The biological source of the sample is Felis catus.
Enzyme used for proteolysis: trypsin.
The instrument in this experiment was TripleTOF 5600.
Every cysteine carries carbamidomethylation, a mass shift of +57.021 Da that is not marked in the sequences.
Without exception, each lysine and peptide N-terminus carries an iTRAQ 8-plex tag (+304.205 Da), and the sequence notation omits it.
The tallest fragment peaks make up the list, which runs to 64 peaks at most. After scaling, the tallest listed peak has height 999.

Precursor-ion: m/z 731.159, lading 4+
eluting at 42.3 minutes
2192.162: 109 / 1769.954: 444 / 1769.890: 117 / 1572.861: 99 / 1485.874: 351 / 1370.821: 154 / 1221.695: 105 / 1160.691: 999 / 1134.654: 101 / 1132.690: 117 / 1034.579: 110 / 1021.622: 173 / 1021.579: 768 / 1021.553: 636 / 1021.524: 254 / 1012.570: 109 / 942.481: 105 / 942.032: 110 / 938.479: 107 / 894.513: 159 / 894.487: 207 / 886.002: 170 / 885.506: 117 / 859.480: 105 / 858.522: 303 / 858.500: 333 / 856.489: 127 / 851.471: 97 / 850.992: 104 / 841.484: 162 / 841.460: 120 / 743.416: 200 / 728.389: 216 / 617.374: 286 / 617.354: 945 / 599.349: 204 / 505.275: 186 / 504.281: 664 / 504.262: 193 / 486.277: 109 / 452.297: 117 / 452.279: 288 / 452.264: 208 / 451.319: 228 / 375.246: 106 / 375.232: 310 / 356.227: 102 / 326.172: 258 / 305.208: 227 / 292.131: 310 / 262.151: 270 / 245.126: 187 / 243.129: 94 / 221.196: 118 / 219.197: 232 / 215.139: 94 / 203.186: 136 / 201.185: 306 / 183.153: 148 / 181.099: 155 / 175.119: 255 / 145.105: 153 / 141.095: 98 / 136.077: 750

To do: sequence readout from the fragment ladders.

In neutral form, the 4+ precursor at m/z 731.159 has a mass of 2920.607 Da.

Series: y; read from: C-terminus; start: water plus a proton (19.018):
y1 175.119: +156.101 = R
y2 262.151: +87.032 = S
y3 375.232: +113.081 = L/I
y4 504.281: +129.049 = E
y5 617.354: +113.073 = L/I
y7 858.500: +241.146 = a gap that fits L/I + Q (order open)
y8 1021.579: +163.079 = Y
y9 1134.654: +113.075 = L/I
y10 1221.695: +87.041 = S
The gap from the last y ion to the whole peptide (MH+) is 1699.92, which corresponds to an unassigned stretch

b ions read from the N-terminal end; the starting point is a proton (1.007):
b1 452.279: +451.272 = F with the terminal +304.21
b2 599.349: +147.070 = F
b3 728.389: +129.040 = E
b4 1160.691: +432.302 = K(+304.21)
b6 1370.821: +210.130 = a gap that fits L/I + P (order open)
b8 1572.861: +202.040 = a gap that fits D + S (order open)
b ion 2192.162: +619.301 = an unassigned stretch

The complement of y 1221.695 lies 128.07 from b 1572.861: Q
The complement of y 858.500 lies 128.04 from b 2192.162: Q
The complement of y 617.354 lies 113.11 from b 2192.162: L/I

Combined: FFEK{210.130}{202.040}QSLYQLLELSR. These steps give only the mass of each gap. L = Leu or Ile.

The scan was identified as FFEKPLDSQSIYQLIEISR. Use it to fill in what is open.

210.130 = PL (calculated 210.137)
202.040 = DS (calculated 202.059)
Whole peptide: calculated 2920.616 Da, measured 2920.607.

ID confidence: high, 99%
Annotation: 1160.691 is b4 | 617.354 is y5 | 1021.579 is y8 | 136.077 is immonium Y | 504.281 is y4 | 1769.954 is b10-H2O | 1485.874 is b7 | 858.500 is y7 | 292.131 is internal-YQ | 375.232 is y3 | 452.279 is b1 | 262.151 is y2 | 326.172 is internal-PLD | 175.119 is y1 | 728.389 is b3 | 894.487 is b10²⁺ | 599.349 is b2 | 245.126 is y2-NH3 | 841.484 is y7-NH3 | 1370.821 is b6 | 1132.690 is a4 | 942.032 is b11-H2O²⁺ | 2192.162 is b13 | 486.277 is y4-H2O | 1221.695 is y10 | 850.992 is b9²⁺ | 1134.654 is y9 | 1572.861 is b8